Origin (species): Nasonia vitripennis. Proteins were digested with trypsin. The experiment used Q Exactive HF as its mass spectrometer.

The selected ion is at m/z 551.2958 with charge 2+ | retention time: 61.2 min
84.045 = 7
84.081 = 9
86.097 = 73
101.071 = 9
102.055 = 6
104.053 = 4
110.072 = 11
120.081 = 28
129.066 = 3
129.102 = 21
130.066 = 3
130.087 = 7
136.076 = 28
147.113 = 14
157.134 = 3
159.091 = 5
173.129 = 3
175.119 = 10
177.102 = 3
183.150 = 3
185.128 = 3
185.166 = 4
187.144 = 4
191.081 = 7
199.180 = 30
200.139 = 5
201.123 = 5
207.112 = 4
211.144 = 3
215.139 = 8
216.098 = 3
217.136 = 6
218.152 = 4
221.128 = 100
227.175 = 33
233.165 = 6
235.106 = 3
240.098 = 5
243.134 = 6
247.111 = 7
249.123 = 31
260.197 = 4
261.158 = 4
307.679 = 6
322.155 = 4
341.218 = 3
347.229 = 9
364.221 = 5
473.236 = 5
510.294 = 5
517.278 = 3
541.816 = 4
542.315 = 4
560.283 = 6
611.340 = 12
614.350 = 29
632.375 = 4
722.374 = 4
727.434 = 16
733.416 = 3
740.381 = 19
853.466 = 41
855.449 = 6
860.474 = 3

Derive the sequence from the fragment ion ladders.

The precursor appears at m/z 551.2958 with charge 2+; its neutral mass is 1100.577 Da.

y ions: C-terminus first, starting mass water plus a proton (19.018):
y1 147.113: +128.095 = K
y2 260.197: +113.084 = L/I
y3 347.229: +87.032 = S
y4 510.294: +163.065 = Y
y5 611.340: +101.046 = T
y6 740.381: +129.041 = E
y7 853.466: +113.085 = L/I
From the final y ion to the whole peptide (MH+): 248.12 = a gap consistent with F + T

From these steps alone: [248.12 Da]LETYSLK. Each L may be isoleucine.

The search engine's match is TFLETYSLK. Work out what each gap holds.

The gap of 248.12 is TF, calculated 248.116.
Peptide mass: 1100.575 Da (calculated).

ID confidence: 0.99
Ions assigned: y1 = 147.113; y2 = 260.197; y3 = 347.229; y4 = 510.294; y5 = 611.340; y6 = 740.381; y7 = 853.466; b2 = 249.123; y1-H2O = 129.102; y1-NH3 = 130.087; y6-H2O = 722.374; b4-H2O = 473.236; a2 = 221.128; int. SL-CO = 173.129; int. SL = 201.123; int. LE-CO = 215.139; int. FL-CO = 233.165; int. LE = 243.134; int. FL = 261.158; immonium E-H2O = 84.045; immonium K-NH3 = 84.081; immonium L/I = 86.097; immonium E = 102.055; immonium F = 120.081; immonium Y = 136.076